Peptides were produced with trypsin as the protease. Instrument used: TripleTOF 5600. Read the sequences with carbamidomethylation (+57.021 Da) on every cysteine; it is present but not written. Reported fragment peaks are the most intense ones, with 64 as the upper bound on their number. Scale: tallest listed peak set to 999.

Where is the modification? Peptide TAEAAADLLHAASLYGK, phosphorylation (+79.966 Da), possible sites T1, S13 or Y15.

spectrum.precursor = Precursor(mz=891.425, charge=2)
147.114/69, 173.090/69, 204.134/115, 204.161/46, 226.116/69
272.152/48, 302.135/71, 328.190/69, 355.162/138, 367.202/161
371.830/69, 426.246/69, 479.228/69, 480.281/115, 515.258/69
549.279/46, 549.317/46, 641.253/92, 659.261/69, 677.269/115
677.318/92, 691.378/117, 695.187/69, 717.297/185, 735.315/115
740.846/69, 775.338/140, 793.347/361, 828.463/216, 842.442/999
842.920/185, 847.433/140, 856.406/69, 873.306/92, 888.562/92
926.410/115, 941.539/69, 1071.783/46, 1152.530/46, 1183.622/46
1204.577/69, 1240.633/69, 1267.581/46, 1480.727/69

The observation of y(3) at 367.202 and y(4) at 480.281 is consistent with S13 and inconsistent with Y15. With the modification on S13 there is a fit to b(2) at 173.090, b(3) at 302.135 and y(8) at 926.410; with it on T1 there is not. So it is S13: TAEAAADLLHAAS(+79.97)LYGK.

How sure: 99%
Marked peaks: {"y(1)": 147.114, "b(2)": 173.090, "y(2)": 204.134, "b(3)": 302.135, "b(4)-H2O": 355.162, "y(3)": 367.202, "y(4)": 480.281, "y(7)-H3PO4": 691.378, "precursor-H3PO4^2+": 842.442, "y(8)": 926.410, "y(9)-H3PO4": 941.539, "b(13)-H3PO4": 1204.577, "y(14)": 1480.727}